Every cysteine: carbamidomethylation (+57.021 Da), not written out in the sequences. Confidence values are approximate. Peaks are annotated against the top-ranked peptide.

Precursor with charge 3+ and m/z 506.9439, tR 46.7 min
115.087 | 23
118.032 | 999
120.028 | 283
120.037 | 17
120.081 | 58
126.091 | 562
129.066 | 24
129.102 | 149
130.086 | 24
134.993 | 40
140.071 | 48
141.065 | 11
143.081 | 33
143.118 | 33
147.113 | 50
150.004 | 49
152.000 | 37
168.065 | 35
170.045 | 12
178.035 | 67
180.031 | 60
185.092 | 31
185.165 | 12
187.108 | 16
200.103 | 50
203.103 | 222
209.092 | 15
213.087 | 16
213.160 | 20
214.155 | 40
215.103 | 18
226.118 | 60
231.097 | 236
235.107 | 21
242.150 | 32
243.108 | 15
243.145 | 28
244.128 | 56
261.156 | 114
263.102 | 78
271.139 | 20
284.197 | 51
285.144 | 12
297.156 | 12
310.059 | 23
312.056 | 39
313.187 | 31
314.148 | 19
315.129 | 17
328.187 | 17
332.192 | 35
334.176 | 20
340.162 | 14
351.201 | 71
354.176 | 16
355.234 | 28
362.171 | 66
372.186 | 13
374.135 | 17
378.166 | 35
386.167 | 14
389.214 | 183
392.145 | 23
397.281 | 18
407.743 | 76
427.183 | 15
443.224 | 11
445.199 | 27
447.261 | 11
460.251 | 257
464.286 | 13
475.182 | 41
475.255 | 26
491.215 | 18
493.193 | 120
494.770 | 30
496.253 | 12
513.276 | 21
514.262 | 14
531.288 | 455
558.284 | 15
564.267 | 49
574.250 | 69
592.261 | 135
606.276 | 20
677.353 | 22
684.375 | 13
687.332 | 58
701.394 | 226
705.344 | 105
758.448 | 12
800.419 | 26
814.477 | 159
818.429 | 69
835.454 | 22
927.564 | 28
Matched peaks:
Imm-K(ac)-NH3	126.091
y6	531.288
y5	460.251
b2	231.097
y7	701.394
a2	203.103
y4	389.214
y8	814.477
y1-H2O	129.102
b5	592.261
b4	493.193
y2	261.156
b6	705.344
internal FD	263.102
y8++	407.743
y7++	351.201
b7	818.429
b5-H2O	574.250
internal FDV	362.171
Imm-F	120.081
b6-H2O	687.332
y2-NH3	244.128
internal LK(ac)	284.197
internal AAG	200.103
y1	147.113
a5	564.267
b4-H2O	475.182
internal K(ac)A-CO	214.155
y3	332.192
b3	378.166
internal AA	143.081
Imm-K(ac)	143.118
internal K(ac)A	242.150
internal K(ac)AA	313.187
b8++	494.770
internal LK(ac)A	355.234
y2-H2O	243.145
y9	927.564
internal FDVI	475.255
b7-H2O	800.419
y1-NH3	130.086
internal AG	129.066
internal EFD	392.145
internal AA-CO	115.087
a6	677.353
internal FD-CO	235.107
internal VI	213.160
internal AAGA	271.139
internal AGAN	314.148
internal DV	215.103
internal ILK(ac)	397.281
internal EFDV	491.215
internal EFD-H2O	374.135
internal DVI	328.187
b2-H2O	213.087
internal DV-CO	187.108
internal GAN	243.108
y6-NH3	514.262
y4-NH3	372.186
y9++	464.286
internal VI-CO	185.165
y5-NH3	443.224
Top hit: TEFDVILK(ac)AAGANK
Match confidence: 90%
Molecular formula: C68H111N17O22
Calculated monoisotopic mass: 1517.8090 Da
Share of listed intensity explained: 68%
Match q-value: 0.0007
Precursor neutral mass: 1517.810 Da
Order taken from the database: T1-E2

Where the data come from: Conditions of this sample: method: data-dependent acquisition. Digested with trypsin. Note that fragmentation was by HCD.